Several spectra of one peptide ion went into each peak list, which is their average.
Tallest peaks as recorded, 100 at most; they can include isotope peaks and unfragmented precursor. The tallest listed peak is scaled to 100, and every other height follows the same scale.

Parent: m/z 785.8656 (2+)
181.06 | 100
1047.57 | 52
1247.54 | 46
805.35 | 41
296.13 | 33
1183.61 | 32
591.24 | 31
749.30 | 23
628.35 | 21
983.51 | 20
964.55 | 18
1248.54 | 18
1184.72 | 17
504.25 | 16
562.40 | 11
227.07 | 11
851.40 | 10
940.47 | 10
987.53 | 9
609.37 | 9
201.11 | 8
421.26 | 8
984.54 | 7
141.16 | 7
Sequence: YC[Carbamidomethyl]AENQITSM[Oxidation]IPK (0.90)
Modifications: carbamidomethylation on C2 and oxidation on M10; Molecular formula: C66H107N17O23S2; Calculated monoisotopic mass: 1569.7167 Da; Intensity explained: 50%; Order taken from the database: Y1-C2, A3-E4, N5-Q6, I7-T8, M10-K13
Fragment matches:
y2-17: 227.07
a2: 296.13
y4: 504.25
y5: 591.24
b6-17: 749.30
y7: 805.35
a7: 851.40
y9: 1047.57
y11: 1247.54
y11 isotope: 1248.54

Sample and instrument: The sample was sourced from Zea mays. Precursor fragmentation: HCD. Fragment masses are of low resolution, good to about 0.5 m/z.